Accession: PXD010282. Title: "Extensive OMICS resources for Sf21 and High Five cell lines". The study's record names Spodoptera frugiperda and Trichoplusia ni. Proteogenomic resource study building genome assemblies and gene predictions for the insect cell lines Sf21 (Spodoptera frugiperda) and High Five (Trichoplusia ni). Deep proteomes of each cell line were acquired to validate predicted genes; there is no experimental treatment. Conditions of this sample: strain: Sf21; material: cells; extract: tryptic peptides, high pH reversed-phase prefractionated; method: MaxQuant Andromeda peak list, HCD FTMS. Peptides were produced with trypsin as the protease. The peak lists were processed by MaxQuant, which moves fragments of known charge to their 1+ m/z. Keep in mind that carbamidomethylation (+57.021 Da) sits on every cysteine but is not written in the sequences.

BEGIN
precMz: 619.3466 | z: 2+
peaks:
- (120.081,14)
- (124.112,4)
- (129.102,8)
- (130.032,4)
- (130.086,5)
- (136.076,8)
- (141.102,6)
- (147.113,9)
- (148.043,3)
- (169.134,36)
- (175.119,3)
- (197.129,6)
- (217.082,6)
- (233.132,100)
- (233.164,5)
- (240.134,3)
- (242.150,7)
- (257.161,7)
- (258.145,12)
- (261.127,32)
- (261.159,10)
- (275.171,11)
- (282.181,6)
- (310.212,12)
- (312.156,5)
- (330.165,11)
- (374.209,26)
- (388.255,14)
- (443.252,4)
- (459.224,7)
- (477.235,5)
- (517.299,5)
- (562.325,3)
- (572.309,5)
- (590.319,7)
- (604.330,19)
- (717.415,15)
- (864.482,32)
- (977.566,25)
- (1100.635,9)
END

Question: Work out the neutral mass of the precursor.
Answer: That works out to 1236.679 Da: (m/z − 1.00728) × 2.

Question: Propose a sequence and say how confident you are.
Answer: M(+15.99)IIFLSELQK
Confidence in the match: 99%

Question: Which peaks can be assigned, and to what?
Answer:
  233.13 a2
  864.48 y7
  261.13 b2
  374.21 b3
  977.57 y8
  604.33 y5
  717.42 y6
  388.26 y3
  120.08 imm F
  258.15 y2-NH3
  310.21 b3-CH4SO
  275.17 y2
  330.17 int. LSE
  261.16 int. IF
  147.11 y1
  129.10 y1-H2O
  242.15 int. LQ
  257.16 y2-H2O
  197.13 b2-CH4SO
  217.08 int. SE
  477.24 int. FLSE
  130.09 y1-NH3
  517.30 y4
  233.16 int. IF-CO
  312.16 int. LSE-H2O
  443.25 int. LSEL

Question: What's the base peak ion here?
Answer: The annotation at m/z 233.132 is a2, which stands for the first 2 residues (MI), charge 1+, minus CO.

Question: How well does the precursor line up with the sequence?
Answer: Expected m/z 619.3467; deviation -0.1 ppm.